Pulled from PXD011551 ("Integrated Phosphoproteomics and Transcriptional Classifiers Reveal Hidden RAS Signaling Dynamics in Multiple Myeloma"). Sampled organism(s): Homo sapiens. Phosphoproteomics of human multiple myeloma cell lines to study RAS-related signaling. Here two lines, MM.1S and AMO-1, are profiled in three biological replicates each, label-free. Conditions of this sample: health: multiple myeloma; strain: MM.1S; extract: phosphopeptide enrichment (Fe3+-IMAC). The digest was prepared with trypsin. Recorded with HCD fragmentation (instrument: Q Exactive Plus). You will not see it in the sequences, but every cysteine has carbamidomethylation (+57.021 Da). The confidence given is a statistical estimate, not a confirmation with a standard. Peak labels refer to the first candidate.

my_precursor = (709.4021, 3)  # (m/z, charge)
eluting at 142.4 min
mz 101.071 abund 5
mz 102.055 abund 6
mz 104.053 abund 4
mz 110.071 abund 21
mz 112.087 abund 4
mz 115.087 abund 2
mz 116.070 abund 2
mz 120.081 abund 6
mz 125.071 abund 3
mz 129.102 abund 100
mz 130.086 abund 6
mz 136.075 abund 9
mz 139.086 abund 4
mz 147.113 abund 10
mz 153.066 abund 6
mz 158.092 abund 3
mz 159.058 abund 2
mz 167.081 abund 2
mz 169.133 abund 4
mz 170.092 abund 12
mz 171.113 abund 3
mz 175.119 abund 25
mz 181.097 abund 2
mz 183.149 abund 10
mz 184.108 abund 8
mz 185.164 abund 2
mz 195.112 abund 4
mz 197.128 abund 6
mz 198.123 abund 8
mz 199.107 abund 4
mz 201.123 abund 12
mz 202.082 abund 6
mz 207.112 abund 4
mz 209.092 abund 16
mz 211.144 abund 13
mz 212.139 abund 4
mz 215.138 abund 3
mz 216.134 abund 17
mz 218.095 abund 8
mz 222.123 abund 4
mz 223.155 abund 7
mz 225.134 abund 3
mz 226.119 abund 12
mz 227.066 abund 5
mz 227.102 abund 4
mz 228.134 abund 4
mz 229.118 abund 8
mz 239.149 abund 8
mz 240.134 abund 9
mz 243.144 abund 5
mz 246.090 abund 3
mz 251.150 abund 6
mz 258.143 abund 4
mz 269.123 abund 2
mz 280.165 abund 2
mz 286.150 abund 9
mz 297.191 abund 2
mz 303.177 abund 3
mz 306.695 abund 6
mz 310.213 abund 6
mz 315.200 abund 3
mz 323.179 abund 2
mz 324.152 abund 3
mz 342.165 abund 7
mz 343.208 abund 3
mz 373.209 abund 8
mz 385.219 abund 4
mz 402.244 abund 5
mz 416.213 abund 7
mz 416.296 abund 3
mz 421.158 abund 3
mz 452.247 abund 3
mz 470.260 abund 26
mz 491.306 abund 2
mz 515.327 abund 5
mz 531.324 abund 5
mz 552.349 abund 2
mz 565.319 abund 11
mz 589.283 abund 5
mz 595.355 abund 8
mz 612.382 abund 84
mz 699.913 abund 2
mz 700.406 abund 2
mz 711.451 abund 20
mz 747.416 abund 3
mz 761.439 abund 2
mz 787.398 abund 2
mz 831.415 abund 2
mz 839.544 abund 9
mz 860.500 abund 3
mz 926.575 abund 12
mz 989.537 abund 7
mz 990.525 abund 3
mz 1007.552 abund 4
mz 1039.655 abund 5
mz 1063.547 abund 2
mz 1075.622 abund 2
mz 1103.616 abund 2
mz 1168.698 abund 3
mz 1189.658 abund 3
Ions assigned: 175.119 y1 +R | 303.177 y2 +Q | 402.244 y3 +V | 515.327 y4 +L | 612.382 y5 +P | 306.695 y5(2+) | 711.451 y6 +V | 839.544 y7 +K | 926.575 y8 +S | 1039.655 y9 +L | 1168.698 y10 +E | 243.144 b2 +NK | 158.092 y1-NH3 | 286.150 y2-NH3 | 385.219 y3-NH3 | 595.355 y5-NH3 | 225.134 b2-H2O | 226.119 b2-NH3 | 565.319 b5-H3PO4 | 761.439 b7-H3PO4 | 860.500 b8-H3PO4 | 1189.658 b11-H3PO4 | 297.191 int SKV-H2O | 310.213 int VPL | 315.200 int SKV | 421.158 int PRS(ph) | 101.071 imm(Q) | 102.055 imm(E) | 112.087 imm(R-NH3)
Proposed peptide: NKPRS(ph)PVVELSKVPLVQR (99%)
Mods: phosphorylation on S5
Chemical formula: C91H161N28O28P
Monoisotopic mass: 2125.1773 Da
Intensity explained: 36%
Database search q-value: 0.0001
Source protein: Beta-adrenergic receptor kinase 1 (GRK2, P25098)
Organism: Homo sapiens
Residues whose order the peaks leave open: N1-K2, P3-V8